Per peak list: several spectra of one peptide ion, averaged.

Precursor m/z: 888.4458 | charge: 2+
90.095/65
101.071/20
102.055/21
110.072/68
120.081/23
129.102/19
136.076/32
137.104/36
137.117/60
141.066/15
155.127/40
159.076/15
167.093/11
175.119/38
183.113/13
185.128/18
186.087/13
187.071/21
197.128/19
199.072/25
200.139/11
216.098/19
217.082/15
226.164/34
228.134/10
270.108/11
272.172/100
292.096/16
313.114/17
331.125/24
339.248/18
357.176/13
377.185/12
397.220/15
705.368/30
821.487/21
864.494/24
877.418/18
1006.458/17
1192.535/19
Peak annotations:
b2 +GE: 187.071
b4 +LG: 357.176
y1-H2O: 129.102
y2-H2O: 200.139
a2: 159.076
imm. E: 102.055
Hits:
1. GELGIM(+57.02)GTELNSE(+57.02)LAK, probability 30%
2. GELGIM(+57.02)GTE(+57.02)LNSELAK, probability 25%

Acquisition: Species sampled: Escherichia coli. Spectra were acquired by HCD fragmentation.